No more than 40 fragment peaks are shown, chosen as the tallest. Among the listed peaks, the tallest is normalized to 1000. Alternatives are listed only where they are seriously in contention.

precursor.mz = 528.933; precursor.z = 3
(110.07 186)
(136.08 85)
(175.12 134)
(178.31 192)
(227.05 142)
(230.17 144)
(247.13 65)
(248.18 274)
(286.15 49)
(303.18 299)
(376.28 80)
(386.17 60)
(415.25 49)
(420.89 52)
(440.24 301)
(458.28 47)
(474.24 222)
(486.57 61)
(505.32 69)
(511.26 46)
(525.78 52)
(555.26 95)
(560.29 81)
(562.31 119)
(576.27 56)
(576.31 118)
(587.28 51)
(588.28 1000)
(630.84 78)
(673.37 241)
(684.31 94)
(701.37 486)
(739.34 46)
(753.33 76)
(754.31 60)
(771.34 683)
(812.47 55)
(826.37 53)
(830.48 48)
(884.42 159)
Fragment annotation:
175.12  y1
303.18  y2
440.24  y3
555.26  y4
684.31  y5
771.34  y6
386.17  y6++
884.42  y7
474.24  b2
588.28  b3
701.37  b4
286.15  y2-NH3
753.33  y6-H2O
754.31  y6-NH3
560.29  a3
673.37  a4
110.07  H immonium
230.17  whole tag
Call: [TMT6plex]-EDNIISEDHQR, probability 99%
Mods: a TMT 6/10/11-plex tag on the N-terminus
Chemical formula: C62[13C]4H106N19[15N]O25
Residues the ladder does not order: E1-D2

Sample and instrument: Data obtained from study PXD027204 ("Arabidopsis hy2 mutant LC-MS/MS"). Source species: Arabidopsis thaliana. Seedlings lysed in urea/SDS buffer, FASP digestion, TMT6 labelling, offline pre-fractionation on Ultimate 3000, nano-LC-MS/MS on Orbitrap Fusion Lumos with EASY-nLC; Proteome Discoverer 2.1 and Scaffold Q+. Recorded for this sample: strain: Col-4; material: seedlings; genotype: wild type; medium: half-strength Murashige and Skoog, 1% sucrose, agar; fraction: 5. The enzyme used for digestion was trypsin. The peptide ions were fragmented by HCD; the mass spectrometer was Orbitrap Fusion Lumos.